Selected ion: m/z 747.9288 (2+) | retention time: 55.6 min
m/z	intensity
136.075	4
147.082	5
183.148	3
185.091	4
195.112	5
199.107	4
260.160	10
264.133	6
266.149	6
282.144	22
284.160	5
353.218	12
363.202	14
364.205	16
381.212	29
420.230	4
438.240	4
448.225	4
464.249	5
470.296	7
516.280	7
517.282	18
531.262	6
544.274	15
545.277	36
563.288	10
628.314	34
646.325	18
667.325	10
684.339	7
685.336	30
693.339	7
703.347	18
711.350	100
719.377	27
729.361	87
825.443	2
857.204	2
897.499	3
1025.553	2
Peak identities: 260.160 y2 +LQ; 470.296 b5; 897.499 b9; 1025.553 b10 +Q
Assignment: IIAATIENAQPILQ (confidence 0.60)
Observed mass: 1493.843 Da

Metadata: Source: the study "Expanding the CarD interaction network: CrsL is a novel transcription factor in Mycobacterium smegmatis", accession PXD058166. Organism: Mycolicibacterium smegmatis. The digest was prepared with trypsin. Acquisition: HCD on Orbitrap Fusion Lumos.